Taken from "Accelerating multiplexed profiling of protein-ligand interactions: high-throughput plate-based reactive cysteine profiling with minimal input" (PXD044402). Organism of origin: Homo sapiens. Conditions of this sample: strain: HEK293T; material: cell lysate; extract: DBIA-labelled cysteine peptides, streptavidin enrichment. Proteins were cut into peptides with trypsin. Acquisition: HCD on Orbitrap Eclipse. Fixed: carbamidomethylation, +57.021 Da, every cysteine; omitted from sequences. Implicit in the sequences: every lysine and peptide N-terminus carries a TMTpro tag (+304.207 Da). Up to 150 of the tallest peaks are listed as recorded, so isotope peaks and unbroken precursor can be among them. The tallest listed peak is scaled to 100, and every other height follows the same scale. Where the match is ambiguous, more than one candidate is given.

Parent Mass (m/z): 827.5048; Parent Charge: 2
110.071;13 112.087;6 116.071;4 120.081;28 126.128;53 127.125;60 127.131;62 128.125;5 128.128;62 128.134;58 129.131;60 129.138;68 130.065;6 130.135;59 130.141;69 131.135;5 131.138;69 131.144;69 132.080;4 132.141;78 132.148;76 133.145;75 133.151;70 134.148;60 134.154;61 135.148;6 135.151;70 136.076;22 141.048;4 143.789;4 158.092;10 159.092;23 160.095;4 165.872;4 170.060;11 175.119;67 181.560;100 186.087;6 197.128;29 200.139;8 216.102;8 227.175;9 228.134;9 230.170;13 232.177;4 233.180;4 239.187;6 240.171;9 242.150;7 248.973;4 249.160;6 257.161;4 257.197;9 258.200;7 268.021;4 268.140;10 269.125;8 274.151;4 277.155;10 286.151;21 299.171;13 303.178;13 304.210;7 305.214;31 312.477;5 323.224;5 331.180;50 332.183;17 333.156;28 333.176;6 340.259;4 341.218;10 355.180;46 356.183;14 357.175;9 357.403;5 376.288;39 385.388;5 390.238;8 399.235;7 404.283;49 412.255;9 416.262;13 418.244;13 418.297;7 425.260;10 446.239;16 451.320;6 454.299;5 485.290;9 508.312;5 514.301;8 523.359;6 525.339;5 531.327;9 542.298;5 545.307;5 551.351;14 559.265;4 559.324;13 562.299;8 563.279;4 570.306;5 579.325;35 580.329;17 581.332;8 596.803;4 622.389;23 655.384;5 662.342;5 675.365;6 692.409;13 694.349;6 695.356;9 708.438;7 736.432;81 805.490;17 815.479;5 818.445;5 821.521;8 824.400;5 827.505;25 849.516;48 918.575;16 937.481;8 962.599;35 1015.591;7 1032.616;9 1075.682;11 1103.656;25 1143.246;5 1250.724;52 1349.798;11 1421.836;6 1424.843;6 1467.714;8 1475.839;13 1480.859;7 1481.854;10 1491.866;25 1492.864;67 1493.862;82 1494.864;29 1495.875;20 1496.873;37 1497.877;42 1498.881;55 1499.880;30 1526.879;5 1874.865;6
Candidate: VFANILLYIQR
How sure: 99%
Competing matches: -
Mods: only the fixed ones
Chemical formula: C73[13C]7H129N17[15N]2O18
Theoretical neutral mass: 1652.9939 Da
Precursor mass error: +0.7 ppm
Cleavages seen: 10 of 10
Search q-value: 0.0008
From protein: Eukaryotic translation initiation factor 3 subunit L (EIF3L, Q9Y262)
Neutral mass: 1652.995 Da
Residues the ladder does not order: none
Matched peaks:
112.087,imm. R-NH3
120.081,imm. F
126.128,reporter ion
127.125,reporter ion
127.131,reporter ion
128.125,reporter ion
128.128,reporter ion
128.134,reporter ion
129.131,reporter ion
129.138,reporter ion
130.135,reporter ion
130.141,reporter ion
131.135,reporter ion
131.138,reporter ion
131.144,reporter ion
132.141,reporter ion
132.148,reporter ion
133.145,reporter ion
133.151,reporter ion
134.148,reporter ion
134.154,reporter ion
135.148,reporter ion
135.151,reporter ion
136.076,imm. Y
158.092,y1-NH3
175.119,y1
286.151,y2-NH3
299.171,internal ANI
303.178,y2
305.214,cleaved tag
333.156,internal FAN
340.259,internal ILL
341.218,internal NIL
376.288,a1
390.238,internal LLY
399.235,y3-NH3
404.283,b1
412.255,internal ANIL
416.262,y3
446.239,internal FANI
454.299,internal NILL
523.359,a2
551.351,b2
562.299,y4-NH3
579.325,y4
580.329,y4 isotope
581.332,y4 2nd isotope
622.389,b3
692.409,y5
708.438,a4
736.432,b4
805.490,y6
821.521,a5
827.505,parent(2+)
849.516,b5
918.575,y7
962.599,b6
1015.591,y8-NH3
1032.616,y8
1075.682,b7
1103.656,y9
1250.724,y10